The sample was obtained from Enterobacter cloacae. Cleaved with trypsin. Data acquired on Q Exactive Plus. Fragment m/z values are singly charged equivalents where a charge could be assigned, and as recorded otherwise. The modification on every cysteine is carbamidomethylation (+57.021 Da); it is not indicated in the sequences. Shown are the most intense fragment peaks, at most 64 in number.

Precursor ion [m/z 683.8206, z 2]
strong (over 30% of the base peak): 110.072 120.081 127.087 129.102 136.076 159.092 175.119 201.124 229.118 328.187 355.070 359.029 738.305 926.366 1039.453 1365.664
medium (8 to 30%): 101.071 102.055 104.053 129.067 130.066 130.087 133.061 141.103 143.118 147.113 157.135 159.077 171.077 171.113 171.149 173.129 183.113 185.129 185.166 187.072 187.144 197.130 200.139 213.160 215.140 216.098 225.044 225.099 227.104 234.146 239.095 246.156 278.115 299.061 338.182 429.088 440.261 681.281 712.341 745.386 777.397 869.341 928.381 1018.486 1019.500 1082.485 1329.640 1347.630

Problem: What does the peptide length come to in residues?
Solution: The peptide has 13 residues.

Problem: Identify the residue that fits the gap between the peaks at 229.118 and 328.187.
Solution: A gap of 99.069 fits valine (V), residue mass 99.068.

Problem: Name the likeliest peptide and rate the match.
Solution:
1) DIVIGMGACTDSK (very strong, 99%)

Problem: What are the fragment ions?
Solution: immonium M at 104.05 | y1-H2O at 129.10 | y1-NH3 at 130.09 | y1 at 147.11 | a2 at 201.12 | b2 at 229.12 | y2 at 234.15 | b3 at 328.19 | y6 at 681.28 | y7 at 738.31 | y8 at 869.34 | y9 at 926.37 | b10 at 1018.49 | y10 at 1039.45

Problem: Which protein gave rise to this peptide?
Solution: Purine nucleoside phosphorylase DeoD-type (deoD, A0A144DXX3), residues 103 to 115.

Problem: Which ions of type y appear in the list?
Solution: y1, y2, y6, y7, y8, y9 and y10.

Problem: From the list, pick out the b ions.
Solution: b2, b3 and b10.